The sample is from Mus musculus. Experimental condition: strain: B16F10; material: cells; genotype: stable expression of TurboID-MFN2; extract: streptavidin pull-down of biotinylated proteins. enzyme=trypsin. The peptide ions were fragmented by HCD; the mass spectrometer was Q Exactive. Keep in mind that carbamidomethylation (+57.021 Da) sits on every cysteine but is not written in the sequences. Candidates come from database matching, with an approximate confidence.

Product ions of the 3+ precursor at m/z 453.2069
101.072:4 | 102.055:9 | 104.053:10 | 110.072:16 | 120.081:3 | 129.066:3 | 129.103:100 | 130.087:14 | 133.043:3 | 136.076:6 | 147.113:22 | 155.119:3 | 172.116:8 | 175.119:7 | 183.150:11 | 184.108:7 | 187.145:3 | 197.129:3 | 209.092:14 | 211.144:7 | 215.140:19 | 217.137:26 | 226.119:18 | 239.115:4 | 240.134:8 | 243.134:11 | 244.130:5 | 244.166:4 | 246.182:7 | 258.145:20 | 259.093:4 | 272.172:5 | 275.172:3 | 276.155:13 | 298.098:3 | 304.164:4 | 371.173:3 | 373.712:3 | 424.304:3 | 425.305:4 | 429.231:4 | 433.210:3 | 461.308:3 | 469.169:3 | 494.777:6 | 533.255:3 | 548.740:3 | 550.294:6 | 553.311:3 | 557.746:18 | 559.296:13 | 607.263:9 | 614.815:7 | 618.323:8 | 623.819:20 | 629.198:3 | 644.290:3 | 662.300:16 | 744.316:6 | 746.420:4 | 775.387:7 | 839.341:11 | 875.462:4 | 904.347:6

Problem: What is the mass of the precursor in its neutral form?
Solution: The neutral mass is 1356.599 Da, from (m/z − 1.00728) × 3.

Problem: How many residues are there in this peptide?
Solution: Residues: 11.

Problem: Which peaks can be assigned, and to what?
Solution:
mz,ion
147.113,y1 +K
276.155,y2 +E
607.263,y5 +SED
744.316,y6 +H
904.347,y7 +C
557.746,y9^2 +PL
244.130,b2 +DK
129.103,y1-H2O
130.087,y1-NH3
258.145,y2-H2O
548.740,y9-H2O^2
226.119,b2-H2O
371.173,int. PLC
469.169,int. HSED
102.055,immonium E
110.072,immonium H
133.043,immonium C(cam)

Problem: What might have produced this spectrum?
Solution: DKPLCHSEDEK
Assignment confidence: 99%